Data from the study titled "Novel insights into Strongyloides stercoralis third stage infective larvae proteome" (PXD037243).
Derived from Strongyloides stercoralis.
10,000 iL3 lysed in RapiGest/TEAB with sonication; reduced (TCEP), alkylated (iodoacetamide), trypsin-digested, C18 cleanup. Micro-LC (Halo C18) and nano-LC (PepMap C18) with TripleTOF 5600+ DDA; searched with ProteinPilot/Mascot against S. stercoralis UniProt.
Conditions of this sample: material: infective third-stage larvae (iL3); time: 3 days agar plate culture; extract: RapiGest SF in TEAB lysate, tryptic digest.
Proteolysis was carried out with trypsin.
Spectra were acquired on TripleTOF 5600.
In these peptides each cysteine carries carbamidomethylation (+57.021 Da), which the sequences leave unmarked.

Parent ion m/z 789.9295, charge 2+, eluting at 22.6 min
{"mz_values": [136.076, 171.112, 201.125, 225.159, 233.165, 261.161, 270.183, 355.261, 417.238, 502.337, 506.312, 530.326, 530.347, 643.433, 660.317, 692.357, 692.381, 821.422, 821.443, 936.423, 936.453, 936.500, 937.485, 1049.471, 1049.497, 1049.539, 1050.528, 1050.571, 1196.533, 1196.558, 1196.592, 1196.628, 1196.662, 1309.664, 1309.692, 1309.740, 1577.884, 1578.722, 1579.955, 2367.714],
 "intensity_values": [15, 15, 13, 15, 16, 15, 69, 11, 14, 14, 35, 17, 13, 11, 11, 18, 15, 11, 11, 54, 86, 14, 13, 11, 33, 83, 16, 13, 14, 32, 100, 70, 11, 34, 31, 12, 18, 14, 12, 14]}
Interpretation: GLVLFIDEADAFLR
Conf.: 99%
Mods: none
Monoisotopic mass: 1577.8453 Da
Mass error: -0.6 ppm
From protein: AAA domain-containing protein (A0A0K0E0V4)
Protein's organism: Strongyloides stercoralis
Measured neutral mass: 1577.844 Da
Stretches of unproven order: G1-L2, A9-D10, A11-R14
Assigned peaks: 1196.592 y10, 936.453 y8, 1049.539 y9, 270.183 b3, 506.312 y4, 1309.692 y11, 530.326 b5, 233.165 int. LF-CO, 261.161 int. LF, 692.381 y6, 171.112 b2, 821.422 y7, 643.433 b6